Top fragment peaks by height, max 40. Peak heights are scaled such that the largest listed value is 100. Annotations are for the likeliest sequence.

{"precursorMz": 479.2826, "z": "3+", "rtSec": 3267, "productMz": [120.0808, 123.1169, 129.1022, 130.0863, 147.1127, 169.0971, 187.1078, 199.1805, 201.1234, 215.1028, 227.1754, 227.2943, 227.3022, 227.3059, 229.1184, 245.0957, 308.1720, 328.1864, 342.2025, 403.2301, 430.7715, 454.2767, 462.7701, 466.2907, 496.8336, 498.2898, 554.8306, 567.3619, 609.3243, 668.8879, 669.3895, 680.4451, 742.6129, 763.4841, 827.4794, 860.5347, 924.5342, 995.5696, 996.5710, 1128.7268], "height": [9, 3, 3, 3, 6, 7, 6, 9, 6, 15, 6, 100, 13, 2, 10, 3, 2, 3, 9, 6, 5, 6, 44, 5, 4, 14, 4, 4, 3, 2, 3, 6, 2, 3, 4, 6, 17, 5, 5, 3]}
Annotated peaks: [(147.1127, "y1"), (454.2767, "y4"), (567.3619, "y5"), (680.4451, "y6"), (827.4794, "y7"), (924.5342, "y8"), (462.7701, "y8²⁺"), (995.5696, "y9"), (498.2898, "y9²⁺"), (554.8306, "y10²⁺"), (668.8879, "y12²⁺"), (215.1028, "b2"), (328.1864, "b3"), (129.1022, "y1-H2O"), (130.0863, "y1-NH3"), (763.4841, "y7-CH4SO"), (860.5347, "y8-CH4SO"), (430.7715, "y8-CH4SO²⁺"), (466.2907, "y9-CH4SO²⁺"), (187.1078, "a2"), (308.1720, "internal IHG"), (342.2025, "internal DLL"), (669.3895, "y12²⁺ 13C"), (996.5710, "y9 13C")]
Best hit: VDLLAPM[+15.9949]IIHGIK
Certainty: firm
Other possibilities: none
Formula: C66H114N16O17S
Theoretical neutral mass: 1434.8269 Da
Cleavages seen: 10 of 12
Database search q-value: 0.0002
Taxon: Homo sapiens
Order taken from the database: H10-I12

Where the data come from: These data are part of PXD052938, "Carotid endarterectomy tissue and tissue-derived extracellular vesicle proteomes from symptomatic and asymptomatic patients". The biological material was derived from Homo sapiens. Cleavage enzyme: trypsin. The fragmentation method was HCD, and the measurements were made on Orbitrap Exploris 480.